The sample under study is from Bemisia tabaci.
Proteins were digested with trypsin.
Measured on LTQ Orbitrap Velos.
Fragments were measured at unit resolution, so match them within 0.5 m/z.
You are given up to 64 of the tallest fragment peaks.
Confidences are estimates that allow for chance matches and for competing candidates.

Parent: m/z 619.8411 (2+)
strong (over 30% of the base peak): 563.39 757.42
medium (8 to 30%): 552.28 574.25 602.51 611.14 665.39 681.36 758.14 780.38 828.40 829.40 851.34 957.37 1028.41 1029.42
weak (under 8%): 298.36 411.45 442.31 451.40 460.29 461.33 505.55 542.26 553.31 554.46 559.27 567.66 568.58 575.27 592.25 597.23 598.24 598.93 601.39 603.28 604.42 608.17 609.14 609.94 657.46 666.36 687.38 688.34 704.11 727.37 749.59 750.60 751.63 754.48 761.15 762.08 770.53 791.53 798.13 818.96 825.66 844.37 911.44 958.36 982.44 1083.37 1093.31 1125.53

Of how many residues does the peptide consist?
It has 10 residues.

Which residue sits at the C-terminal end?
R, arginine.

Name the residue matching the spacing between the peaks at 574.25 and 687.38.
The residue mass of leucine or isoleucine (L/I) is 113.08, which matches the gap of 113.13.

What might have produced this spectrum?
LPAEYITYLR
How sure: 0.99

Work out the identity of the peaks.
552.28 y4, 553.31 y4+i, 563.39 y9²⁺, 574.25 b5, 575.27 b5+i, 611.14 precursor-H2O²⁺, 665.39 y5, 666.36 y5+i, 687.38 b6, 828.40 y6, 829.40 y6+i, 957.37 y7, 958.36 y7+i, 1028.41 y8, 1029.42 y8+i, 1125.53 y9

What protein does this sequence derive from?
gamma-glutamylcyclotransferase (BEMITA_LOCUS10978, A0A9P0F562), residues 249 to 258.